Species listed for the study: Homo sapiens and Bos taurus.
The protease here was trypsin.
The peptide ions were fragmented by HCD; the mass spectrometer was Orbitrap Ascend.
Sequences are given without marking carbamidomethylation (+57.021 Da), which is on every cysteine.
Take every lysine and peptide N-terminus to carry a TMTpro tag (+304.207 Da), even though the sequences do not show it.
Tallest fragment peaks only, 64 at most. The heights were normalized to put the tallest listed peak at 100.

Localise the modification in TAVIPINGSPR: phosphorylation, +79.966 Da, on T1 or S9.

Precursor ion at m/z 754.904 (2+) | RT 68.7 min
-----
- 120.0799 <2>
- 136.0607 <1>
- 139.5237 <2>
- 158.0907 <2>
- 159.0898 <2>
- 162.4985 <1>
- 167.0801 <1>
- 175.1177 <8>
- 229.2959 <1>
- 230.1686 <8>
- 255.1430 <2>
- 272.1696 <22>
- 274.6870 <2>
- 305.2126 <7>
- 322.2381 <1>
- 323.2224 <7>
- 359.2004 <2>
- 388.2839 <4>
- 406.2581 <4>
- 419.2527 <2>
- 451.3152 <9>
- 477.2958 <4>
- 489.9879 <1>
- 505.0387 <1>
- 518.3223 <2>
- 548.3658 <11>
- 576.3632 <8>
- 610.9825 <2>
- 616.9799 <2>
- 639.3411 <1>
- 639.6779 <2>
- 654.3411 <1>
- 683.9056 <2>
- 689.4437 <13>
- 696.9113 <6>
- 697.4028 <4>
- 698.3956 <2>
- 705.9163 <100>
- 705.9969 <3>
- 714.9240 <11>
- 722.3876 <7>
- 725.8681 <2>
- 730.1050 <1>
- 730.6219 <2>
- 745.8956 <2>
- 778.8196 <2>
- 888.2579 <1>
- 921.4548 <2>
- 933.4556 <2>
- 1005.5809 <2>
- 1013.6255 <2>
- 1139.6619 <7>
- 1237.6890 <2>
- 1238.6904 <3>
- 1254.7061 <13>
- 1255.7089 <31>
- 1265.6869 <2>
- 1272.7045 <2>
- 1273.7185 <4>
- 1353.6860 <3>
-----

Modification site S9, peptide TAVIPINGS[+79.9663]PR. The ions b1 at 406.2581, b3 at 576.3632 and b4 at 689.4437 fit S9 and not T1.

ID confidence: 99%
Ion assignments: y1-NH3 (158.0907), y1 (175.1177), y2-NH3 (255.1430), y2 (272.1696), cleaved tag (305.2126), b1 (406.2581), b2 (477.2958), a3 (548.3658), b3 (576.3632), b4 (689.4437), p-H3PO4^2+ (705.9163), y7-H3PO4 (722.3876), p-H2O^2+ (745.8956), y8 (933.4556), y10-H3PO4 (1005.5809), b7 (1013.6255), b9-H3PO4 (1139.6619)